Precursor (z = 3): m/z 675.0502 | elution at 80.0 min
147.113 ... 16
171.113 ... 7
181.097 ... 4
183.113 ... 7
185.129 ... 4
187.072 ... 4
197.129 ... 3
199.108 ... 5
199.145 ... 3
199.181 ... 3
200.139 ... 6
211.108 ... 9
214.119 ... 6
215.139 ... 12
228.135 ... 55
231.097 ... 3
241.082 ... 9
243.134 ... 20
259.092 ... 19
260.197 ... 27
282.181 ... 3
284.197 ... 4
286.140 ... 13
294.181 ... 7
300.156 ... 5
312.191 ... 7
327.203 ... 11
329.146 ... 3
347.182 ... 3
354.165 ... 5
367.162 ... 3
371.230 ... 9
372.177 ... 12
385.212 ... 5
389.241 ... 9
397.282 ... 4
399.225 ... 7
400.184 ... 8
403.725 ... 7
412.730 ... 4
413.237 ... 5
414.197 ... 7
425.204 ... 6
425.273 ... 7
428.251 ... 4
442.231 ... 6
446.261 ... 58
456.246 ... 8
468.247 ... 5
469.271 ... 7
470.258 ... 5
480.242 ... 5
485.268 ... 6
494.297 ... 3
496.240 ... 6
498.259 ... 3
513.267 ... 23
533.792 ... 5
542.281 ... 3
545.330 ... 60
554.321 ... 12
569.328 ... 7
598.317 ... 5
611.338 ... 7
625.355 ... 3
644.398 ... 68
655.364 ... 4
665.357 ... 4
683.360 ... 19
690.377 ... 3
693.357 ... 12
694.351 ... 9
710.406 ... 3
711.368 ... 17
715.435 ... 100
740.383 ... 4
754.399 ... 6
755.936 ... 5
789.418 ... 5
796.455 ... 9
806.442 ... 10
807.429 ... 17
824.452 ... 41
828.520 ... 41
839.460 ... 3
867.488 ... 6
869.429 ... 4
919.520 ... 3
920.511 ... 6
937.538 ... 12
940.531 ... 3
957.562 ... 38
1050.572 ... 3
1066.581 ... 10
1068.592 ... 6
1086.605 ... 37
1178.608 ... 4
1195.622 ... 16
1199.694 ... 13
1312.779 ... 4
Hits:
1. LNVDAPTLLEELAVVGEIK, near certain
Elemental formula: C91H155N21O30 | Calculated monoisotopic mass: 2022.1249 Da | Backbone bonds with an ion: 16 of 18 | Protein: Hemin-degrading factor (GPY51_01925, A0A6L9JJ53) | Position in protein: 47-65 | Species: Photorhabdus laumondii | Observed mass: 2022.129 Da | Order taken from the database: L1-N2, P6-T7
Annotation: 147.11 y1 | 171.11 internal AV | 181.10 internal PT-18 | 185.13 internal LA | 187.07 internal DA | 197.13 internal TL-18 | 199.11 internal PT | 199.15 internal VV | 200.14 a2 | 211.11 b2-17 | 214.12 internal NV | 215.14 internal TL | 228.14 b2 | 231.10 internal EE-28 | 241.08 internal EE-18 | 243.13 internal LE | 259.09 internal EE | 260.20 y2 | 284.20 internal LAV | 286.14 internal VDA | 294.18 internal PTL-18 | 300.16 internal GEI | 312.19 internal PTL | 327.20 b3 | 329.15 internal NVD | 354.17 internal LEE-18 | 371.23 y3-18 | 372.18 internal LEE | 385.21 internal VVGE | 389.24 y3 | 399.23 internal VGEI | 400.18 internal NVDA | 413.24 internal ELAV | 425.20 b4-17 | 425.27 internal PTLL | 428.25 y4-18 | 442.23 b4 | 446.26 y4 | 485.27 a5 | 496.24 b5-17 | 513.27 b5 | 545.33 y5 | 554.32 internal PTLLE | 644.40 y6 | 683.36 internal PTLLEE | 693.36 b7-18 | 694.35 b7-18+i | 711.37 b7 | 715.44 y7 | 755.94 y14(2+) | 796.46 a8 | 806.44 b8-18 | 807.43 b8-17 | 824.45 b8 | 828.52 y8 | 919.52 b9-18 | 920.51 b9-17 | 937.54 b9 | 940.53 y9-17 | 957.56 y9 | 1066.58 b10 | 1068.59 y10-18 | 1086.61 y10 | 1195.62 b11 | 1199.69 y11 | 1312.78 y12

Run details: The sample under study is from Photorhabdus laumondii. Proteolysis: trypsin. Acquisition instrument: Q Exactive.